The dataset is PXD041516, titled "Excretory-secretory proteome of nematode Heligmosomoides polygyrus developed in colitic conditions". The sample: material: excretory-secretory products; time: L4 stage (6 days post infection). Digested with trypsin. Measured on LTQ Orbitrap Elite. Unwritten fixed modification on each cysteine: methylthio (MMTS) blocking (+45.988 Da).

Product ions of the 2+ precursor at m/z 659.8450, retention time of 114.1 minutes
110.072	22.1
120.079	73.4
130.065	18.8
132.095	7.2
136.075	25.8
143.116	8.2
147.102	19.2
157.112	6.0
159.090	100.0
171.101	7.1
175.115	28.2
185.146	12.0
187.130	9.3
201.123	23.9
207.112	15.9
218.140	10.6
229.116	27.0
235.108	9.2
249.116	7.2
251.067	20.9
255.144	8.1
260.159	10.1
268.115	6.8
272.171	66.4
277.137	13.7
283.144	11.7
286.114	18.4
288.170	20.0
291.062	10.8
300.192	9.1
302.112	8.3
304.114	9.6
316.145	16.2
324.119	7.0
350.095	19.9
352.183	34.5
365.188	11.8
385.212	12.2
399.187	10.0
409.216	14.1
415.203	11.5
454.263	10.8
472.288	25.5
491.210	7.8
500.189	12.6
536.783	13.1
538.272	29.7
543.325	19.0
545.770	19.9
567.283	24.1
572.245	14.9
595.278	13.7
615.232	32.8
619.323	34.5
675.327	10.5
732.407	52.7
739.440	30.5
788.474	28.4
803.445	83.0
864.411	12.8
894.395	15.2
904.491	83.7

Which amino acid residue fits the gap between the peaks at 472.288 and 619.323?
The spacing of 147.035 matches methionine (M) with oxidation, whose residue mass is 147.035.

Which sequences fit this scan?
IDWTALM(ox)SIPR
Match confidence: almost certain, 99%

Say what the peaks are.
272.171 = y2+; 472.288 = y4+; 619.323 = y5+; 732.407 = y6+; 803.445 = y7+; 904.491 = y8+; 229.116 = b2+; 255.144 = y2-NH3+; 536.783 = y9-H2O++; 201.123 = a2+; 159.090 = imm(W)

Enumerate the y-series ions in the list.
y2, y4, y5, y6, y7 and y8.

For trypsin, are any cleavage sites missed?
Zero.